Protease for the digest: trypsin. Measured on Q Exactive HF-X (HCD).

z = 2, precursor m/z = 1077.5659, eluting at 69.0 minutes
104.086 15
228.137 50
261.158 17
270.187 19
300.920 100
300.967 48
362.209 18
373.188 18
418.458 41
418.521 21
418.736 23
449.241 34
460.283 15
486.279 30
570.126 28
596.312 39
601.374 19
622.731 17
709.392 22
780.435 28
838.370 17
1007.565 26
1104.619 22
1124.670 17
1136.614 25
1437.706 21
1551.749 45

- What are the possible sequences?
  GLVSFVNDWENLALFSSQK, 99%

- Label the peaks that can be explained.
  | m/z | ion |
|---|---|
| 362.21 | y(3) |
| 449.24 | y(4) |
| 596.31 | y(5) |
| 709.39 | y(6) |
| 780.44 | y(7) |
| 1007.57 | y(9) |
| 1136.61 | y(10) |
| 270.19 | b(3) |
| 486.28 | b(5)-H2O |

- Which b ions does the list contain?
  b3.

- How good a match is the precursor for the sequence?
  With a calculated m/z of 1077.5469, the error comes to +17.6 ppm.

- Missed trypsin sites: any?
  No missed cleavages.

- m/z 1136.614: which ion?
  For m/z 1136.614, the assignment is y(10): the last 10 residues (ENLALFSSQK), charge 1+.